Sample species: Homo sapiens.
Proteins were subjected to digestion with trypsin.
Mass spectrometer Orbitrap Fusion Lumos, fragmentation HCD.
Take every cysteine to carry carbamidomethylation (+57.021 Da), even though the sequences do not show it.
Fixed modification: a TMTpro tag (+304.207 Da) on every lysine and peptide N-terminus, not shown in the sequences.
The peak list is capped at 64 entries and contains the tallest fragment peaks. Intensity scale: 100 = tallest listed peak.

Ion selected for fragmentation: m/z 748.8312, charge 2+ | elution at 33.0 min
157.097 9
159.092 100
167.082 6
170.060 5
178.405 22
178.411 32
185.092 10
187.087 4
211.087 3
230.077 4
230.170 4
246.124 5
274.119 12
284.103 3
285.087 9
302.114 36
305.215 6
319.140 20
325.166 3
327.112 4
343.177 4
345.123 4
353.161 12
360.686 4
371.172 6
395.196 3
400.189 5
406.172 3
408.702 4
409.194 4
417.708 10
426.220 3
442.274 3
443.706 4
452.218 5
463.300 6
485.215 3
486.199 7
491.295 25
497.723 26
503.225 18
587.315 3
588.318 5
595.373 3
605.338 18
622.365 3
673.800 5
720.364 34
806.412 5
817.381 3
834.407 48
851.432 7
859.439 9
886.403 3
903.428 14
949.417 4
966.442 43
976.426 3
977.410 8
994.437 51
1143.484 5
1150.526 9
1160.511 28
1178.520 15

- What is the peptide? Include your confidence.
  WNDNCPSWN, probability 0.99

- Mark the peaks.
  * 157.097 = int(PS-CO)
* 159.092 = W immonium
* 167.082 = int(PS-H2O)
* 185.092 = int(PS)
* 230.077 = int(ND)
* 246.124 = int(SW-CO)
* 274.119 = int(SW)
* 302.114 = y2-NH3
* 305.215 = intact tag
* 319.140 = y2
* 327.112 = int(CPS-H2O)
* 345.123 = int(CPS)
* 353.161 = int(PSW-H2O)
* 371.172 = int(PSW)
* 406.172 = y3
* 463.300 = a1
* 485.215 = y4-H2O
* 486.199 = y4-NH3
* 491.295 = b1
* 503.225 = y4
* 605.338 = b2
* 720.364 = b3
* 806.412 = a4
* 817.381 = b4-NH3
* 834.407 = b4
* 966.442 = a5
* 976.426 = b5-H2O
* 977.410 = b5-NH3
* 994.437 = b5
* 1150.526 = a7
* 1160.511 = b7-H2O
* 1178.520 = b7

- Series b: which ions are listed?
  b1, b2, b3, b4, b5 and b7.

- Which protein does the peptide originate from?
  Calpain-2 catalytic subunit (CAPN2, P17655), residues 297 to 305.

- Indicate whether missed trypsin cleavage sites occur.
  There are none.